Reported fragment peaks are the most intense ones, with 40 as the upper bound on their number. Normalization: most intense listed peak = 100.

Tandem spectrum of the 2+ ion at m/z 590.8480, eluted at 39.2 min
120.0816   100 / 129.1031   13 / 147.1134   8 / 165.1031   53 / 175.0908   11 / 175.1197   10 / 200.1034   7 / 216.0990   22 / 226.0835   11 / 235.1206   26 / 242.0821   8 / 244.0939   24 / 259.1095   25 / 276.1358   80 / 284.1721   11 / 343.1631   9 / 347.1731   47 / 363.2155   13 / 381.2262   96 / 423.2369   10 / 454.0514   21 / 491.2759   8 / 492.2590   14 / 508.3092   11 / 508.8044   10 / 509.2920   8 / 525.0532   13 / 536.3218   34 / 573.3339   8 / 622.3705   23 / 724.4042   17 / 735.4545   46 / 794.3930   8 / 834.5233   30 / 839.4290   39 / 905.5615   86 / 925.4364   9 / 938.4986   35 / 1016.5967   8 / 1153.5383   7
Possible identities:
1. FQAVLLQPHK: 99%
Modifications: none | Chemical formula: C56H89N15O13 | Precursor error: +4.2 ppm | Matched intensity: 64% | Bond coverage: 7 of 9 | Protein: V-type proton ATPase subunit C 2 (ATP6V1C2, Q8NEY4) | Position in protein: 361-370 | Order taken from the database: F1-Q2, L6-Q7
Marked peaks:
120.0816   100 (F immonium) / 129.1031   13 (y1-18) / 147.1134   8 (y1) / 165.1031   53 (?) / 175.0908   11 (?) / 175.1197   10 (?) / 200.1034   7 (int(QA)) / 216.0990   22 (?) / 226.0835   11 (?) / 235.1206   26 (int(PH)) / 242.0821   8 (?) / 244.0939   24 (?) / 259.1095   25 (b2-17) / 276.1358   80 (b2) / 284.1721   11 (y2) / 343.1631   9 (?) / 347.1731   47 (b3) / 363.2155   13 (y3-18) / 381.2262   96 (y3) / 423.2369   10 (?) / 454.0514   21 (?) / 491.2759   8 (y4-18) / 492.2590   14 (y4-17) / 508.3092   11 (?) / 508.8044   10 (y9-17^2) / 509.2920   8 (?) / 525.0532   13 (?) / 536.3218   34 (?) / 573.3339   8 (?) / 622.3705   23 (y5) / 724.4042   17 (?) / 735.4545   46 (y6) / 794.3930   8 (?) / 834.5233   30 (y7) / 839.4290   39 (?) / 905.5615   86 (y8) / 925.4364   9 (?) / 938.4986   35 (?) / 1016.5967   8 (y9-17) / 1153.5383   7 (?)

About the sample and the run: The biological source of the sample is Homo sapiens. For these spectra the fragmentation method was HCD.